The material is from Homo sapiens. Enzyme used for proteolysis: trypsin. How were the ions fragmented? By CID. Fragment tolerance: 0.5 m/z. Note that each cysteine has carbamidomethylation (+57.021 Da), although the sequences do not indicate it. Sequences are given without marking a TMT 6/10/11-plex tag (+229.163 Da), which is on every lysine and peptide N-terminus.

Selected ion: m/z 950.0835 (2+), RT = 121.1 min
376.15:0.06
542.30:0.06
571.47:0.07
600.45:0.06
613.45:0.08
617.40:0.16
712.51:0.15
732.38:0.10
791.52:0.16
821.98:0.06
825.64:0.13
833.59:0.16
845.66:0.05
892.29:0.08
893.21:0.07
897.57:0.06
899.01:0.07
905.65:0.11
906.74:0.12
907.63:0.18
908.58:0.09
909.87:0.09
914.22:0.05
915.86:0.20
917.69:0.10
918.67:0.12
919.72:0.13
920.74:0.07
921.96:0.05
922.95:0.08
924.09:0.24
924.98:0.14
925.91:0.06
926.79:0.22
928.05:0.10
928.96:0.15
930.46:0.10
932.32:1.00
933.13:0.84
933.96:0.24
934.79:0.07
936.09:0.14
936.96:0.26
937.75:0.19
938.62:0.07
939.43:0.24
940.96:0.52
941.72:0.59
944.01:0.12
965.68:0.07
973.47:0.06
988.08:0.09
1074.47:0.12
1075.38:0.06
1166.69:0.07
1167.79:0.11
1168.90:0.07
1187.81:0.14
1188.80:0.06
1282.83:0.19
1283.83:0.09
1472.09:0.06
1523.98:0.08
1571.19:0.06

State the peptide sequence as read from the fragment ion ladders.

Precursor m/z = 950.0835, charge = 2+, neutral mass = 1898.152 Da.

From the C-terminus, the y series, with water plus one proton (19.018) as its origin:
y? 617.40: +598.38 = an unassigned stretch
y? 732.38: +114.98 = D
y? 845.66: +113.28 = L/I
y? 1187.81: +342.15 = a gap that could be R + W
The gap from the last y ion to the whole peptide (MH+) is 711.35, which corresponds to an unassigned stretch

The b ladder begins at 1.007 (a proton) and is read from the N-terminus:
b? 542.30: +541.29 = a mass that would fit R + R, after taking off the terminal +229.16
b? 613.45: +71.15 = A
b? 712.51: +99.06 = V
b? 825.64: +113.13 = L/I
b? 926.79: +101.15 = T
b? 1167.79: +241.00 = a gap that could be L/I + Q
b? 1282.83: +115.04 = D
b? 1523.98: +241.15 = a gap that could be L/I + Q
From the last b ion up to MH+ less water: 357.17 = K(+229.16)

b 926.79 plus y 845.66 differs from the neutral mass plus two protons by 127.72 = Q

These steps get as far as [541.29]AVLTQLD[241.15]K, leaving the gaps open. L stands for leucine or isoleucine, which have the same mass.

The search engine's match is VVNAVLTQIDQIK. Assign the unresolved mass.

541.29 Da is (tmt)-VVN, whose residues add up to 541.343.
241.15 Da is QI, whose residues add up to 241.143.
Whole peptide: calculated 1898.161 Da, measured 1898.152.

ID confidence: 99%
Labelled peaks: 617.40: y_3, 732.38: y_4, 845.66: y_5, 1187.81: y_8, 542.30: b_3, 613.45: b_4, 712.51: b_5, 825.64: b_6, 926.79: b_7, 1167.79: b_9, 1282.83: b_10, 1523.98: b_12, 600.45: y_3-NH3, 940.96: p-H2O^2, 1168.90: b_9+i, 1188.80: y_8+i, 1283.83: b_10+i